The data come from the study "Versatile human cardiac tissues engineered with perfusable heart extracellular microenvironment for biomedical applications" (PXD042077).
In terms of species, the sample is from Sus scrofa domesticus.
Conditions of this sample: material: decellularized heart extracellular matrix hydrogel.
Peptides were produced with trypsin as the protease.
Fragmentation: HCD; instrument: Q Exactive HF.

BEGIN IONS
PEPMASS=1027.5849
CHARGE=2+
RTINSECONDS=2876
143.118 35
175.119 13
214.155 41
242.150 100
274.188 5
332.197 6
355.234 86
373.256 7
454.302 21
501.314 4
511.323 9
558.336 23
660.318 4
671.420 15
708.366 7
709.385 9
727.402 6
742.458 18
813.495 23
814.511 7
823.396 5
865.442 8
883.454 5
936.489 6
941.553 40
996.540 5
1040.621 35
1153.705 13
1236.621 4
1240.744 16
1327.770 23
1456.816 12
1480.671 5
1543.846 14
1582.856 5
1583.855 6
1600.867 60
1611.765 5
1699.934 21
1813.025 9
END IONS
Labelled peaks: [(175.12, "y1+"), (274.19, "y2+"), (373.26, "y3+"), (501.31, "y4+"), (558.34, "y5+"), (671.42, "y6+"), (742.46, "y7+"), (813.50, "y8+"), (941.55, "y9+"), (1040.62, "y10+"), (1153.71, "y11+"), (1240.74, "y12+"), (1327.77, "y13+"), (1456.82, "y14+"), (1543.85, "y15+"), (1600.87, "y16+"), (1699.93, "y17+"), (1813.03, "y18+"), (242.15, "b2+"), (355.23, "b3+"), (454.30, "b4+"), (511.32, "b5+"), (727.40, "b7+"), (1582.86, "y16-H2O+"), (709.39, "b7-H2O+"), (883.45, "b9-H2O+"), (996.54, "b10-H2O+"), (143.12, "a1+"), (214.16, "a2+"), (1583.86, "y16-H2O+ 13C")]
Best candidate: [+57.0215]-IALVGSESSLVQAALGQVVR (70%)
Neutral mass: 2053.155 Da